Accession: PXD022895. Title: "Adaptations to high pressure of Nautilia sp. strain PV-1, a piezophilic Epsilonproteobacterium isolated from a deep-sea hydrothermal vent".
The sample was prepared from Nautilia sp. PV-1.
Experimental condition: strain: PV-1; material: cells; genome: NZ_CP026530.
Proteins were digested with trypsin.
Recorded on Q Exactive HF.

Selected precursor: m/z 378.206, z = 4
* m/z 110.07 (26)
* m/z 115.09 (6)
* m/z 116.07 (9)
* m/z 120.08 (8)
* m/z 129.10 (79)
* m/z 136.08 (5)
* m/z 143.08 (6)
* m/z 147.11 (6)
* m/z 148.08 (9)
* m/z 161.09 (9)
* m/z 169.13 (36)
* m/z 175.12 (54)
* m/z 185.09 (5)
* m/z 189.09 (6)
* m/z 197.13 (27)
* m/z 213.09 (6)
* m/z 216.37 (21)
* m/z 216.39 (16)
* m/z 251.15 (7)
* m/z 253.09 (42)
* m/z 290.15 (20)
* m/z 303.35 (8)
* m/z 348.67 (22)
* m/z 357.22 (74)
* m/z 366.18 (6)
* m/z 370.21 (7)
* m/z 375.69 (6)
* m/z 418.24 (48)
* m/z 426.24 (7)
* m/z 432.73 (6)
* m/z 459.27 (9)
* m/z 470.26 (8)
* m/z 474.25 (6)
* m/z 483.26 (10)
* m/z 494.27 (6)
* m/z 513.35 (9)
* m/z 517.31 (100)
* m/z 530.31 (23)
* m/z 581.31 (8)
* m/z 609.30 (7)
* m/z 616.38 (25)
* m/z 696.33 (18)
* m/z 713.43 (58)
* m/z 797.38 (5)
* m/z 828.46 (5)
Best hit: TSDKIHDPVVKDR
Chance of being right: 0.99
Modifications: none | Molecular formula: C64H108N20O22 | Bonds covered: 10 of 12 | Protein: 5-methyltetrahydropteroyltriglutamate--homocysteine methyltransferase (metE, B9L8D5) | Measured neutral mass: 1508.795 Da
Labelled peaks:
- 110.07: imm(H)
- 161.09: a2+
- 169.13: internal PV-CO
- 175.12: y1+
- 185.09: internal DP-CO
- 189.09: b2+
- 197.13: internal PV
- 213.09: internal DP
- 251.15: internal IH
- 253.09: internal HD
- 290.15: y2+
- 357.22: y6++
- 366.18: internal IHD
- 418.24: y3+
- 470.26: y12+++
- 474.25: y8-H2O++
- 483.26: y8++
- 494.27: internal DKIH
- 517.31: y4+
- 616.38: y5+
- 713.43: y6+
- 797.38: b7+
- 828.46: y7+